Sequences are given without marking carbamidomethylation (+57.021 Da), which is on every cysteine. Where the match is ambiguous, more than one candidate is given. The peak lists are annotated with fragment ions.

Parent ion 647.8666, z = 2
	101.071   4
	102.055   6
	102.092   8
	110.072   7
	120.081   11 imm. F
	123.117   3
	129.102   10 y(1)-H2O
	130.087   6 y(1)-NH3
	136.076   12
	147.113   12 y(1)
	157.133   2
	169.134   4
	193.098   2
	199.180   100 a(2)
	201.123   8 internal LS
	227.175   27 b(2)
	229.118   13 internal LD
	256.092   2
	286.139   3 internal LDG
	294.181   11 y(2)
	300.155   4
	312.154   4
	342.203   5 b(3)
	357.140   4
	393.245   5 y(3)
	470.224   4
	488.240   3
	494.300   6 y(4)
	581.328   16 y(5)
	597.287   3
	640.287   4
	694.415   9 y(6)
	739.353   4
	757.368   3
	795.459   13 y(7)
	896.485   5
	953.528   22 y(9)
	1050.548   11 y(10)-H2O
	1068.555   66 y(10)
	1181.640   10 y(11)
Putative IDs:
* LLDGTTLSTVFK: 99%
Chemical formula: C59H99N13O19
Monoisotopic mass: 1293.7180 Da
Precursor error: +0.5 ppm
Explained intensity: 80%
Bond coverage: 10 of 11
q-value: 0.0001
Taxon: Danio rerio
Precursor neutral mass: 1293.719 Da

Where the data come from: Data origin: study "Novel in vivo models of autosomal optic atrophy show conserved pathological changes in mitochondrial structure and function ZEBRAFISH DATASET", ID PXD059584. This one is from Danio rerio. Proteins were proteolysed with trypsin. For these measurements the instrument was Q Exactive. Where isotope peaks gave a fragment's charge, it was converted to its singly charged m/z.